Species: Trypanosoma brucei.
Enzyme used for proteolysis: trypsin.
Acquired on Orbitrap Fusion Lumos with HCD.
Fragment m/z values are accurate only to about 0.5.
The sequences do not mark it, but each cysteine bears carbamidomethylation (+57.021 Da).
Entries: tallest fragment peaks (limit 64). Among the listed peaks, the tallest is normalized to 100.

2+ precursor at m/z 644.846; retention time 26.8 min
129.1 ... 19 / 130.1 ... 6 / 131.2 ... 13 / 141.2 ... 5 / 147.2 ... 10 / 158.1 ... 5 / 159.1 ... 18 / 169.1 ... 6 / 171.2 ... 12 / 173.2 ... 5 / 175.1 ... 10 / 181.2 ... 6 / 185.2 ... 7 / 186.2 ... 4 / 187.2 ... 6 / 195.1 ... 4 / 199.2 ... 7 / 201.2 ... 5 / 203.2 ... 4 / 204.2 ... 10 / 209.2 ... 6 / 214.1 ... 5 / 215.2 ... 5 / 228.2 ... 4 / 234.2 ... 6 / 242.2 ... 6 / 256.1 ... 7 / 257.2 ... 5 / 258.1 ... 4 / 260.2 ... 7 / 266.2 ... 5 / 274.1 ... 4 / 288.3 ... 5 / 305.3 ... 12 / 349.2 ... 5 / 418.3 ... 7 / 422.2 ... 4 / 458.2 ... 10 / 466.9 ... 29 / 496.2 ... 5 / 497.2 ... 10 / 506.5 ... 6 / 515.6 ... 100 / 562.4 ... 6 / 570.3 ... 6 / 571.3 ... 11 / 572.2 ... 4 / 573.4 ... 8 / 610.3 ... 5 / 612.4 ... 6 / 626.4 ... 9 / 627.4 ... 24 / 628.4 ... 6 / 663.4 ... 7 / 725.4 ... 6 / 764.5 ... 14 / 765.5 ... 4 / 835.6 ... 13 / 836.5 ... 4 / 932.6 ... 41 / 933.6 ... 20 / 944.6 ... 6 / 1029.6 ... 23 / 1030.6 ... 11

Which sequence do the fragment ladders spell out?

The precursor at m/z 644.846 with charge 2+ has a neutral mass of 1287.677 Da.

y series (read from the C-terminus; start 19.018, water plus a proton):
y1 147.2: +128.2 = K/Q
y2 204.2: +57.0 = G
y3 305.3: +101.1 = T
y4 418.3: +113.0 = L/I
y6 562.4: +144.1 = tentatively G + S, order unknown
y7 663.4: +101.0 = T
y8 764.5: +101.1 = T
y9 835.6: +71.1 = A
y10 932.6: +97.0 = P
y11 1029.6: +97.0 = P
From the last y ion up to MH+: 259.1 = tentatively C(+57.02) + V, or K/Q + M, order unknown

b ladder as read from the N-terminus, with a proton (1.007) as the base:
b2 159.1: +158.1 = tentatively A + S, or G + T, order unknown
b3 260.2: +101.1 = T
b ion 626.4: +366.2 = a gap of unknown composition

Together the steps give (158.1 Da)TPPATT(144.1 Da)LTG(K/Q), with each open stretch written as its mass. L = Leu or Ile.

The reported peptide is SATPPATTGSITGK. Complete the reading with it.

SA weighs 158.069, for the gap of 158.1.
GS weighs 144.053, for the gap of 144.1.
Peptide mass: 1287.667 Da (calculated).

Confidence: 99%
Assignments: {"y1-H2O": 129.1, "a2": 131.2, "b2-H2O": 141.2, "y1": 147.2, "b2": 159.1, "y2-NH3": 187.2, "y2": 204.2, "b3-H2O": 242.2, "b3": 260.2, "y3-NH3": 288.3, "y3": 305.3, "y4": 418.3, "y10²⁺": 466.9, "y11²⁺": 515.6, "y6": 562.4, "b7": 626.4, "y7": 663.4, "y8": 764.5, "y8 13C": 765.5, "y9": 835.6, "y9 13C": 836.5, "y10": 932.6, "y10 13C": 933.6, "y11": 1029.6, "y11 13C": 1030.6}